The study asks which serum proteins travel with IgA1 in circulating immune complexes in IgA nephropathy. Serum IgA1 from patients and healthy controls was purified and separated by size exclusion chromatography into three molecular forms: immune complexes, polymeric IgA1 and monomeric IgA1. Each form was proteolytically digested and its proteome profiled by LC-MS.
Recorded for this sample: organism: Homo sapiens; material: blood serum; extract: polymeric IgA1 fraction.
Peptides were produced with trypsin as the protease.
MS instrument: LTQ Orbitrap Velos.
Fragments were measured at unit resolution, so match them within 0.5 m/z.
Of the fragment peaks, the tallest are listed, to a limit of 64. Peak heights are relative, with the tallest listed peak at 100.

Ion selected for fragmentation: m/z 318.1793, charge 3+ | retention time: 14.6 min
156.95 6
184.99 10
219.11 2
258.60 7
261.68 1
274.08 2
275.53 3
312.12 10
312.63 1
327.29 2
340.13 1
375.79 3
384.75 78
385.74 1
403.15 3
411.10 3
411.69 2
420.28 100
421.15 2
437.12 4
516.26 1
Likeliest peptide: LADHIEVR
Match confidence: near certain, 99%
Modified residues: none | Molecular formula: C41H69N13O13 | Calculated monoisotopic mass: 951.5138 Da | Bonds covered: 5 of 7 | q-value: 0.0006 | Observed mass: 951.516 Da | Order taken from the database: D3-H4, V7-R8
Annotated peaks: 274.08 = y2+; 403.15 = y3+; 516.26 = y4+; 258.60 = y4++; 384.75 = y6++; 420.28 = y7++; 184.99 = b2+; 437.12 = b4+; 275.53 = b5++; 375.79 = y6-H2O++; 411.10 = y7-H2O++; 312.12 = precursor-H2O+++